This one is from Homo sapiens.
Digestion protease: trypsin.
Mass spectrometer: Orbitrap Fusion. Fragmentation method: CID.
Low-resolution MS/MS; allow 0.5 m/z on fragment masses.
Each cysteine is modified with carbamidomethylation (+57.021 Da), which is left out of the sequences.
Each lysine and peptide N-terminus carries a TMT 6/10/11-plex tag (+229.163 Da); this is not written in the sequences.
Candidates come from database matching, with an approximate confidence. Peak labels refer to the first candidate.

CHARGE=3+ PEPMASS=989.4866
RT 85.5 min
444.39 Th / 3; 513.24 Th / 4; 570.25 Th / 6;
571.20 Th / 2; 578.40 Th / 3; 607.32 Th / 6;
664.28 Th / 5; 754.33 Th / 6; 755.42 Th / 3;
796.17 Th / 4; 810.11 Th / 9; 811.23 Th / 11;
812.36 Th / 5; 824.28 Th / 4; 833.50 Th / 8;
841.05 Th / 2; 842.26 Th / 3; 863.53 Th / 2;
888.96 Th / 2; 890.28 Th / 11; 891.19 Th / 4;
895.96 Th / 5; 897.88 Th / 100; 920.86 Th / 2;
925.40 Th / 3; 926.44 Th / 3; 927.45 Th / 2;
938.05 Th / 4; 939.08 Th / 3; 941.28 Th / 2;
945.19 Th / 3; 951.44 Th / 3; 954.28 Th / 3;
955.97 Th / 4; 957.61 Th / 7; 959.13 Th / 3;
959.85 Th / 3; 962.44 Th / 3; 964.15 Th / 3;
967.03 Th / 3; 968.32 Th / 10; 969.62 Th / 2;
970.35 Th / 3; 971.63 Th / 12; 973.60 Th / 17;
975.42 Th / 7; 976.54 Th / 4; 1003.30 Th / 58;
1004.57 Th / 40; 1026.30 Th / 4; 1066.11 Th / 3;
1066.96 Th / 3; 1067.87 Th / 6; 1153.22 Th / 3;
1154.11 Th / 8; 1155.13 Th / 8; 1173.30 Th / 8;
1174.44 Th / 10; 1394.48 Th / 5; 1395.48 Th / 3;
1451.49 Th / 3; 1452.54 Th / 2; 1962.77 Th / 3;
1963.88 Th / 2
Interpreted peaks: 513.24 -> y5 | 570.25 -> y6 | 754.33 -> y8 | 811.23 -> y9 | 1026.30 -> y12 | 833.50 -> b6 | 890.28 -> b7 | 1003.30 -> b8 | 1173.30 -> b10 | 951.44 -> y11-H2O | 975.42 -> a8 | 897.88 -> b17-H2O 2+ or y20 2+ | 973.60 -> y22-H2O 2+ or y22-NH3 2+ | 571.20 -> y6 13C | 755.42 -> y8 13C | 812.36 -> y9 13C | 891.19 -> b7 13C
Peptide: GFTGLQGLP[Oxidation]GP[Oxidation]P[Oxidation]GPSGDQGASGP[Oxidation]AGPSGPR
Certainty: 30%
Other candidates: GFTGLQGLP[Oxidation]GPP[Oxidation]GP[Oxidation]SGDQGASGP[Oxidation]AGPSGPR (5%); anything else (65%)